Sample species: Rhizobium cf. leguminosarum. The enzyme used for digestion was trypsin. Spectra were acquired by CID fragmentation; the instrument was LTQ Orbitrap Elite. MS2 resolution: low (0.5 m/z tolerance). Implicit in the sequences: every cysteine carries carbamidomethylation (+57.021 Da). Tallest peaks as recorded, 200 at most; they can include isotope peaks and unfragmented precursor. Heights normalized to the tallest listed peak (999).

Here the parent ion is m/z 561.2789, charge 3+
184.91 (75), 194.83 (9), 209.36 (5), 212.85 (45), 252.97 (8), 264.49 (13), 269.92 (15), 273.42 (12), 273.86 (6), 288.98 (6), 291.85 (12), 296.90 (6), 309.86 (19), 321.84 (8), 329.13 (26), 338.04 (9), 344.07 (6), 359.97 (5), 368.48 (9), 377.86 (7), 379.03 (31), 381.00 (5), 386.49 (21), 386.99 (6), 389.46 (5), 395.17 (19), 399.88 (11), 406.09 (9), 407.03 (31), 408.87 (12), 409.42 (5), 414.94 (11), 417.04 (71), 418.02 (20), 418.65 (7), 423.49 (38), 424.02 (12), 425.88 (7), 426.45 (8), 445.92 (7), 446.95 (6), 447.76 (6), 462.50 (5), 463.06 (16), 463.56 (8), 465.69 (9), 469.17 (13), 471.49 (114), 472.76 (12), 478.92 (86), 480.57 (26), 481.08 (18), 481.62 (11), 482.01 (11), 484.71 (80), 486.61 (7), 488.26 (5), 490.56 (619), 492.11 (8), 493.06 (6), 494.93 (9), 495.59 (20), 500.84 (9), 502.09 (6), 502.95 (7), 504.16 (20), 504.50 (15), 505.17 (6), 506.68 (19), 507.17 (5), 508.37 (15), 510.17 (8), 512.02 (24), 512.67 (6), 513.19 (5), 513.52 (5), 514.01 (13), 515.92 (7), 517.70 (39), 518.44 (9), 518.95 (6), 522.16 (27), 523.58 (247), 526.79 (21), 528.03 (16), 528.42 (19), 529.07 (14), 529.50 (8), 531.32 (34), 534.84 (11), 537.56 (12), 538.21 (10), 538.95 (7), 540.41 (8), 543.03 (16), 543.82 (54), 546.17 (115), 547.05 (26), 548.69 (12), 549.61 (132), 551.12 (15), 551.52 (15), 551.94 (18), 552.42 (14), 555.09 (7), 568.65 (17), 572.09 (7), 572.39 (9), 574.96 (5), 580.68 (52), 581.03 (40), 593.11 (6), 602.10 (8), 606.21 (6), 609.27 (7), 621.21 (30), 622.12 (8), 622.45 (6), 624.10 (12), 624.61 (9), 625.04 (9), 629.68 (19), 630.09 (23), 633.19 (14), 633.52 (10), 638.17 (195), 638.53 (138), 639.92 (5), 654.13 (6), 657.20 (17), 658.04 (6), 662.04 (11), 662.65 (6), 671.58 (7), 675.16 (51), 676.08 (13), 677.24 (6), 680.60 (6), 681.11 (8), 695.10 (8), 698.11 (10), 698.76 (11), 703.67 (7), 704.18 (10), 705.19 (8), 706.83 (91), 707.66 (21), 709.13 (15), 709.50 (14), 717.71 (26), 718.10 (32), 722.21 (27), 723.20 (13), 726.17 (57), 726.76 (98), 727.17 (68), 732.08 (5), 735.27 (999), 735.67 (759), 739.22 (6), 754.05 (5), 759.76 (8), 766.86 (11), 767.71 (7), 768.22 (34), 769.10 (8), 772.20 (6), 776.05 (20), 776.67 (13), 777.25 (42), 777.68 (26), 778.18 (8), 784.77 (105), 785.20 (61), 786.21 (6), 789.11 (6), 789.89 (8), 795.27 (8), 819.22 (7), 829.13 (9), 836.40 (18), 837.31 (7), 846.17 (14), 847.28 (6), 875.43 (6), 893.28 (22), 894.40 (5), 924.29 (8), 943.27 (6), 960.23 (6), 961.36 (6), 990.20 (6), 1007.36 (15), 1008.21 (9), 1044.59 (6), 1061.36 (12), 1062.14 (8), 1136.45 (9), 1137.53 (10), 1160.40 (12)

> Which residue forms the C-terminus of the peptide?
K, lysine.

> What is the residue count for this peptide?
16 amino acid residues.

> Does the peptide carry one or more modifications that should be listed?
Nope.

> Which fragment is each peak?
417.04 = y4, 546.17 = y5, 675.16 = y6, 423.49 = y8 2+, 480.57 = y9 2+, 531.32 = y10 2+, 580.68 = y11 2+, 638.17 = y12 2+, 706.83 = y13 2+, 735.27 = y14 2+, 490.56 = y14 3+, 784.77 = y15 2+, 523.58 = y15 3+, 212.85 = b2, 407.03 = b4, 522.16 = b5, 621.21 = b6, 722.21 = b7, 893.28 = b9, 768.22 = b15 2+, 184.91 = a2, 471.49 = y13 3+ or y9-H2O 2+, 726.76 = y14-NH3 2+ or y14-H2O 2+, 418.02 = y4 13C, 547.05 = y5 13C, 622.12 = b6 13C, 676.08 = y6 13C, 723.20 = b7 13C, 894.40 = b9 13C

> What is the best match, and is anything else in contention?
#1 IVGHDVTNGNEEGGRK: 99%

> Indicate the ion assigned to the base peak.
m/z 735.27 represents y14 2+, namely the last 14 residues (GHDVTNGNEEGGRK), charge 2+.

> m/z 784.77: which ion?
m/z 784.77 is labelled y15 2+, which refers to the last 15 residues (VGHDVTNGNEEGGRK), charge 2+.

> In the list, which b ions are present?
b2, b4, b5, b6, b7, b9 and b15.

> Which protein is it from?
Sugar ABC transporter substrate-binding protein (HFO42_32505, A0AAJ1EHE3, Rhizobium leguminosarum), residues 198 to 213; it is shared, with other genes numbering 10.